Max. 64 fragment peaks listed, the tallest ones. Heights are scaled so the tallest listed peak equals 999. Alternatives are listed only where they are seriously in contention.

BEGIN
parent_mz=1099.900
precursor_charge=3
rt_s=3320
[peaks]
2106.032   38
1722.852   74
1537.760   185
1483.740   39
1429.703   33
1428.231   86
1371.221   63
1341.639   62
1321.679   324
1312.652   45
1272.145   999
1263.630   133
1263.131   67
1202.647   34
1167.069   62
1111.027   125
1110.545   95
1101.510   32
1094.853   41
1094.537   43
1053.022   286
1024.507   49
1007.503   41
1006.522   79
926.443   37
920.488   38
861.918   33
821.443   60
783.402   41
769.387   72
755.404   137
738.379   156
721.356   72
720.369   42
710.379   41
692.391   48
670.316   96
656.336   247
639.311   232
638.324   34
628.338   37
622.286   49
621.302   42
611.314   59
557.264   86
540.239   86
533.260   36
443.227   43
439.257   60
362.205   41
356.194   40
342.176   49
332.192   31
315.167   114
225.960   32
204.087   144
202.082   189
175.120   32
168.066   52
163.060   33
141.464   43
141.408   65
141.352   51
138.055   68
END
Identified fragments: y(4) 533.260 | y(5) 670.316 | y(6) 783.402 | y(11) 1341.639 | y(13) 1537.760 | y(13)^2+ 769.387 | y(16) 1722.852 | y(16)^2+ 861.918 | y(17)^2+ 926.443 | y(19)^2+ 1024.507 | y(20)^2+ 1053.022 | y(21)^2+ 1110.545 | y(22)^2+ 1167.069 | y(24)^2+ 1272.145 | y(25)^2+ 1321.679 | y(26)^2+ 1371.221 | y(27)^2+ 1428.231 | b(2) 202.082 | b(3) 315.167 | b(4) 443.227 | b(5) 557.264 | b(6) 656.336 | b(7) 755.404 | y(21)-H2O^2+ 1101.510 | y(24)-H2O^2+ 1263.131 | y(24)-NH3^2+ 1263.630 | y(25)-H2O^2+ 1312.652 | y(28)-NH3^2+ 1483.740 | b(5)-NH3 540.239 | b(6)-H2O 638.324 | b(6)-NH3 639.311 | b(7)-NH3 738.379 | a(6) 628.338 | QNV internal 342.176 | NLQ internal 356.194 | PLLD internal 439.257
Likeliest peptide: SNLQNVVPLLDGPVEGGAPVSSQQQLHEQEK
Conf.: high
Close rivals: none in contention
Formula: C141H229N41O50
Matched intensity: 75%
Bond coverage: 17 of 30
Observed mass: 3296.678 Da

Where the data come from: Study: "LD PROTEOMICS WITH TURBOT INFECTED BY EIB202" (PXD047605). Organism(s): Scophthalmus maximus. Conditions of this sample: material: liver lipid droplets; time: 48 hours post-injection; treatment: PBS injection (control). Protease used: trypsin. Which instrument and fragmentation? Q Exactive HF and HCD.